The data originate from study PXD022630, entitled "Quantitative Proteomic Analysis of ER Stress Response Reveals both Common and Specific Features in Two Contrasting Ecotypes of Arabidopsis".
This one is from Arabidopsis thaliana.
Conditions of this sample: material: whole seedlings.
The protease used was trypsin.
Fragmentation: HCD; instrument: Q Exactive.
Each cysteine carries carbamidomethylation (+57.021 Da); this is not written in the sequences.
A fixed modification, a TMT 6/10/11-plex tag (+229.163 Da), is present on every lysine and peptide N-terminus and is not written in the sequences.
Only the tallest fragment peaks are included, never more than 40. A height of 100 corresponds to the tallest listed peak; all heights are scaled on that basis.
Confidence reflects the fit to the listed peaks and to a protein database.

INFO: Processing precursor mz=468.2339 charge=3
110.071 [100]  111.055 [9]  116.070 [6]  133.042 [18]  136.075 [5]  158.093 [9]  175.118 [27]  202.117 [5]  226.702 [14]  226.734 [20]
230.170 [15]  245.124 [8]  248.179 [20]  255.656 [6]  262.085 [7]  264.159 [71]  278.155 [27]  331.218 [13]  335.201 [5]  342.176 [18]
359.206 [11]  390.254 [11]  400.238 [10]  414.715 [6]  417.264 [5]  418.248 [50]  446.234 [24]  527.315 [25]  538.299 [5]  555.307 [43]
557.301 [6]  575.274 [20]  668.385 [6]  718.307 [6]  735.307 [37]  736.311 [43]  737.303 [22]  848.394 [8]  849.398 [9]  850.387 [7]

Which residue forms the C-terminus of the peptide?
Arginine, i.e. R.

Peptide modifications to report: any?
No modifications to list.

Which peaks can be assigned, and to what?
175.118,y1 +R
359.206,y3 +PS
446.234,y4 +S
575.274,y5 +E
735.307,y6 +C
848.394,y7 +L
331.218,b1 +T
418.248,b2 +S
555.307,b3 +H
278.155,b3++
668.385,b4 +L
414.715,b5++ +C
158.093,y1-NH3
245.124,y2-NH3
342.176,y3-NH3
400.238,b2-H2O
390.254,a2
527.315,a3
110.071,immonium H
133.042,immonium C(cam)
230.170,intact tag

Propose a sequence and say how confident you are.
TSHLCESPSR, confident, 99%

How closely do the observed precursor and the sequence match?
The expected m/z is 468.2364, making the error -5.3 ppm.

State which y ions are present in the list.
y1, y3, y4, y5, y6 and y7.

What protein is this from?
Pyruvate dehydrogenase E1 component subunit alpha-2, mitochondrial (IAR4, Q8H1Y0), residues 45 to 54 (shared; other genes: 2).

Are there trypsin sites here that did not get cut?
It has none.